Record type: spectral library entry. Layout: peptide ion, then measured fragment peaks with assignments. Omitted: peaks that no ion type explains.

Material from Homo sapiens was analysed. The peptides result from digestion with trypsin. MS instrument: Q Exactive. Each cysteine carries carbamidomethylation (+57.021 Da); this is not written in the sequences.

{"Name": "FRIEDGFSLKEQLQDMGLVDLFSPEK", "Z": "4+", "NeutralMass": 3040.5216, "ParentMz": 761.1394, "mz": [102.055,104.053,120.081,129.102,143.118,147.113,171.113,187.108,201.123,227.102,276.155,304.096,373.209,460.237,607.308,661.331,718.347,720.389,725.862,835.421,865.413,903.960,904.461,934.488,952.443,997.988,1065.533,1104.578,1162.576], "relInt": [108,418,648,496,333,402,145,94,308,130,89,91,725,509,429,250,163,162,99,1000,103,562,762,722,165,119,368,425,107], "annotation": ["E immonium","M immonium","F immonium","y1-H2O","internal GL-CO","y1","internal GL","y3++","internal SL","internal PE","y2","internal DMG","y3","y4","y5","b5","b6","y6","b12++","y7","b7","b15++","b15++ isotope","y8","b8","b17++","b9","y10","y20++"]}
Match confidence: 0.99

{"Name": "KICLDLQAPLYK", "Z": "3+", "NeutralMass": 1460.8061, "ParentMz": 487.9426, "mz": [101.071,129.102,130.086,136.076,147.113,169.098,183.149,201.123,211.144,229.118,242.186,260.660,274.122,282.181,292.167,310.176,389.146,402.217,423.260,445.244,502.232,515.300,520.313,591.349,630.327,702.385,719.411,743.414], "relInt": [466,879,202,816,415,109,205,164,294,129,52,352,172,102,106,661,319,211,112,49,90,88,845,574,1000,309,108,271], "annotation": ["Q immonium","y1-H2O","y1-NH3","Y immonium","y1","internal AP","internal PL-CO","internal LD-CO","internal PL","internal LD","b2","y4++","internal IC","internal APL","y2-H2O","y2","internal CLD","b3","y3","y11+++","internal ICLD","b4","y4","y5","b5","y6-NH3","y6","b6"]}
Match confidence: 0.99

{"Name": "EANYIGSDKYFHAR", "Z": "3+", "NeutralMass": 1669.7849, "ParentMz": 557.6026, "mz": [102.055,110.072,120.081,136.076,171.113,173.092,175.119,183.077,186.088,201.087,244.130,246.157,249.160,250.119,277.156,278.114,297.120,315.130,373.174,383.215,388.183,391.197,411.224,450.199,460.183,478.193,512.255,530.284,531.759,540.765,597.307,678.837,679.343,693.346,735.855,821.447,936.466,1080.524,1193.601], "relInt": [229,93,114,1000,67,406,310,401,84,172,146,177,189,331,43,177,833,97,53,226,50,44,93,41,185,37,69,463,106,520,269,77,79,547,50,138,58,226,46], "annotation": ["a1","H immonium","F immonium","Y immonium","internal IG","a2","y1","b2-H2O","internal AN","b2","internal DK","y2","internal YI-CO","internal NY-CO","internal YI","internal NY","b3-H2O","b3","internal IGSD","y3","internal GSDK","internal NYI","y6++","a4","b4-H2O","b4","y8++","y4","y9-H2O++","y9++","y10++","y11++","y11++ isotope","y5","y12++","y6","y7","y9","y10"]}
Match confidence: 0.99